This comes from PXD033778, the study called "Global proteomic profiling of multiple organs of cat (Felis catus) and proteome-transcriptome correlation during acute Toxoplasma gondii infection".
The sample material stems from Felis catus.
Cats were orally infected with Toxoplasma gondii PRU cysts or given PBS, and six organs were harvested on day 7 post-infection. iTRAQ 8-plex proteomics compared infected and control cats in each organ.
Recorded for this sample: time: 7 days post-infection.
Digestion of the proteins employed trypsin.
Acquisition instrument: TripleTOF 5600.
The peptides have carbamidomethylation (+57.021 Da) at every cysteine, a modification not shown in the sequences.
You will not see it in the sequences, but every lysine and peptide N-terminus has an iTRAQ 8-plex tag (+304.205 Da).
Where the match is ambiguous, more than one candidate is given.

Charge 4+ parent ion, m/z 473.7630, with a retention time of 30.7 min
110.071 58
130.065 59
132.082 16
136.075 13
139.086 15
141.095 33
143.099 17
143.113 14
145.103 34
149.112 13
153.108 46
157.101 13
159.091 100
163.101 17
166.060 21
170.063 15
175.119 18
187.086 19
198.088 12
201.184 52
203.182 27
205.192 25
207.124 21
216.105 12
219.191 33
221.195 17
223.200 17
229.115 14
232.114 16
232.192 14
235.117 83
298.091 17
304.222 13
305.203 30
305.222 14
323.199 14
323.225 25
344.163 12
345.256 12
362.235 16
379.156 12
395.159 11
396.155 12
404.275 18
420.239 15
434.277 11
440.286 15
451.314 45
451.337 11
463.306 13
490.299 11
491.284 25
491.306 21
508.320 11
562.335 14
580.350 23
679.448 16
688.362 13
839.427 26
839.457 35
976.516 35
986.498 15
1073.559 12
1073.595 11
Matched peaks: 451.31 [y1], 580.35 [y2], 839.46 [y4], 420.24 [y4++], 976.52 [y5], 1073.56 [y6], 491.28 [b1], 562.34 [y2-H2O], 688.36 [b3-H2O], 110.07 [imm H], 159.09 [imm W]
Match: WQSIPHCVEK - confident
Mods: only the fixed ones; Formula: C71[13C]14H134N22[15N]2O22S; Precursor mass error: -0.4 ppm; Bonds covered: 6 of 9; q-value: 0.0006; Source protein: Sushi domain-containing protein (CFH, A0ABI7ZF47); Residues: 857-866; Precursor neutral mass: 1891.023 Da